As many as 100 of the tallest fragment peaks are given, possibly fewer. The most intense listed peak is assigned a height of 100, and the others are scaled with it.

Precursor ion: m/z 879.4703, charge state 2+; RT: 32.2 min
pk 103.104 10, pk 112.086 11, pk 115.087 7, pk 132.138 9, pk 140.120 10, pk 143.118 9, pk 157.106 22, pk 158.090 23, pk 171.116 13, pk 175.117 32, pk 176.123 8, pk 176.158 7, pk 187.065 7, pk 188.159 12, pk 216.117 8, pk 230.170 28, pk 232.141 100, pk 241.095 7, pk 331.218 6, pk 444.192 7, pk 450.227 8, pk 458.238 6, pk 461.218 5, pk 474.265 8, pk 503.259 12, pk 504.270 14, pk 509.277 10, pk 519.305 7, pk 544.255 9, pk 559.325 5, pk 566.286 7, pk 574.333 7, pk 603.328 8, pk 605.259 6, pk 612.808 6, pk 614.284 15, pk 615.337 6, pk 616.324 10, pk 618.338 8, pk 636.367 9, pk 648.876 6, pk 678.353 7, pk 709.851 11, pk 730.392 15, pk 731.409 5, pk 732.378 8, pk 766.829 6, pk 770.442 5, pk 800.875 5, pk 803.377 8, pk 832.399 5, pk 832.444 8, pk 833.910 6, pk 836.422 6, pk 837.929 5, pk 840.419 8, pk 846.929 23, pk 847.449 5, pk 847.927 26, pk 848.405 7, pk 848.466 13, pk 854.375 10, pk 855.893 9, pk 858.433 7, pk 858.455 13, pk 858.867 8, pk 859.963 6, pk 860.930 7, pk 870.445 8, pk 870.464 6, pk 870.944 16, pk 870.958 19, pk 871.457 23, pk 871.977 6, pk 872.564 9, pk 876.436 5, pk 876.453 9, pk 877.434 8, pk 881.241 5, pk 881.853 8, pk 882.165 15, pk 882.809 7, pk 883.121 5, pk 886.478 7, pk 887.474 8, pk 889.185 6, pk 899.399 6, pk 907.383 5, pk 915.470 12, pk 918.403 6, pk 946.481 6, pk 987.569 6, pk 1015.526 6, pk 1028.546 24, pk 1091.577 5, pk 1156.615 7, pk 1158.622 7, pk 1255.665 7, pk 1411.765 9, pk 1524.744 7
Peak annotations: 175.117 is y1, 232.141 is y2, 461.218 is y5, 1028.546 is y11, 1156.615 is y12, 1255.665 is y13, 503.259 is b3, 730.392 is b5, 915.470 is b7, 1411.765 is b13, 158.090 is y1-NH3, 444.192 is y5-NH3, 614.284 is y7-NH3, 887.474 is a7, 870.464 is parent-H2O 2+, 870.958 is parent-NH3 2+, 112.086 is immonium R-NH3, 230.170 is intact tag, 176.123 is y1 isotope, 871.457 is parent-NH3 2+ isotope
Putative peptide: (tmt)-GSEVQGQVLGLGGDGR (99%)
Elemental formula: C70[13C]4H125N22[15N]O26
Precursor error: -0.6 ppm
Bonds covered: 8 of 15
Specificity: one end was not made by the enzyme

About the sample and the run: The study profiles the proteins of extracellular vesicles isolated from the culture medium of the microalga Haematococcus pluvialis at three growth stages (green vegetative motile, green nonmotile, red nonmotile cyst), grown under high light and sodium acetate stress. Two biological replicates per stage were TMT-labelled, pooled, and fractionated by HPLC before LC-MS/MS. EVs isolated from culture medium; proteins extracted with an exosome protein kit, reduced with DTT, alkylated with iodoacetamide, trypsin digested, C18 desalted, TMT labelled, HPLC fractionated, LC-MS/MS, MaxQuant. Sample details: organism: Haematococcus pluvialis; material: extracellular vesicles from culture medium; treatment: high light (350 µmol/m2/s) and sodium acetate (45 mM) stress; extract: exosome protein extraction kit, tryptic peptides; method: TMT labelling, HPLC fractionation, LC-MS/MS. Digestion: trypsin.